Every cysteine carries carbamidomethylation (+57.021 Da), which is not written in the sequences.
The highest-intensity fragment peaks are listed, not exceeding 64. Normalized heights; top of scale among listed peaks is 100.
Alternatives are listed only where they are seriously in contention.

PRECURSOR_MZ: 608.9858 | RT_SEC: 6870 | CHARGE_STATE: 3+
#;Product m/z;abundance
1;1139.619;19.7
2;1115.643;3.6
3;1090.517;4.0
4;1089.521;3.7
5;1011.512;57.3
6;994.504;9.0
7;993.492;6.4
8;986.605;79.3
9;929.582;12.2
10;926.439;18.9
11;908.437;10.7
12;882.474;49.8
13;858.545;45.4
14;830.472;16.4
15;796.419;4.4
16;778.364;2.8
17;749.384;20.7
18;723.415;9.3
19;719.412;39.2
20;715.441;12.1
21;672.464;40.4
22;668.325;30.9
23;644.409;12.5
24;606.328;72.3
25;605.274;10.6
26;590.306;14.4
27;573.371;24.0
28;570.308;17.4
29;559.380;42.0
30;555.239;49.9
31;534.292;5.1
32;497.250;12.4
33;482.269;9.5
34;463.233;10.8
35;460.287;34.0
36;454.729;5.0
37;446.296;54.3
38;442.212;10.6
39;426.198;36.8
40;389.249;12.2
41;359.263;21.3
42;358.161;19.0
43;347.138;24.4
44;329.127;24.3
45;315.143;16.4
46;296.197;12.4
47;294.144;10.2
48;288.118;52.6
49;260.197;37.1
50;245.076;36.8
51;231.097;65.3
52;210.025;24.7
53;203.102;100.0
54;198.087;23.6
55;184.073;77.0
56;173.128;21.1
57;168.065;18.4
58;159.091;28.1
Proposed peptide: QSIDELKEYICSVIK, probability 0.99
Theoretical neutral mass: 1823.9339 Da; Intensity explained: 42%; Bonds covered: 8 of 14; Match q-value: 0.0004; Protein: Apolipoprotein B-100 (apoba, A0A1S3SQ44); Position in protein: 2358-2372; Observed mass: 1823.936 Da; Residues the ladder does not order: Q1-L6, I14-K15
Explained peaks: {"198.087": "b2-H2O", "260.197": "y2", "329.127": "internal CSV-H2O", "347.138": "internal CSV", "358.161": "internal IDE", "359.263": "y3", "426.198": "b4-H2O", "446.296": "y4", "463.233": "b8-H2O(2+)", "497.250": "y8-H2O(2+)", "534.292": "internal LKEY", "555.239": "b5-H2O", "570.308": "y9(2+)", "606.328": "y5", "668.325": "b6-H2O", "719.412": "y6", "796.419": "b7-H2O", "882.474": "y7", "926.439": "b8-NH3", "993.492": "y8-H2O", "994.504": "y8-NH3", "1011.512": "y8", "1089.521": "b9-NH3", "1090.517": "b9-NH3+i", "1139.619": "y9"}

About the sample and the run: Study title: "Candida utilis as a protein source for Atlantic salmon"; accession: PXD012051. The sample is from Salmo salar. The sample: material: blood plasma. The digestion used trypsin. Measured on Q Exactive.